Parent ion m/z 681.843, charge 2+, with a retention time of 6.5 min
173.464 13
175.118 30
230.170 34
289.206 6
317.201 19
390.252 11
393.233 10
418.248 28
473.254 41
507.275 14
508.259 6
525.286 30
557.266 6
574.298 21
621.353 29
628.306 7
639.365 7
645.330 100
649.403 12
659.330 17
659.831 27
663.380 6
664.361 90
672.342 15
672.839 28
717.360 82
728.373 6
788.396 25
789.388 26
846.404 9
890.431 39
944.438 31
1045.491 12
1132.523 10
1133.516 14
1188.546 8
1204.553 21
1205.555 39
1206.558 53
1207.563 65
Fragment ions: {"y1 +R": 175.118, "y9": 789.388, "y10 +T": 890.431, "b3 +[+229.1629]-GAD": 473.254, "b4 +T": 574.298, "b6 +PG": 728.373, "b12": 1188.546, "precursor-H2O++": 672.839, "cleaved tag": 230.170}
Ranking: {"[+229.1629]-GADTPGSTGGSAR": "90%"}
Chemical formula: C51[13C]4H92N17[15N]O22
Calculated monoisotopic mass: 1361.6738 Da
Share of listed intensity explained: 22%
Cleavages seen: 4 of 12
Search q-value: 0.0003
Protein's organism: Chaetomium thermophilum

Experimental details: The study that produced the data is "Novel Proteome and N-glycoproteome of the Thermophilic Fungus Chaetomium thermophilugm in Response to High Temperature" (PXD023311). The sample was obtained from Thermochaetoides thermophila. Protein cleavage by trypsin. Precursors were fragmented using HCD; instrument: Q Exactive Plus.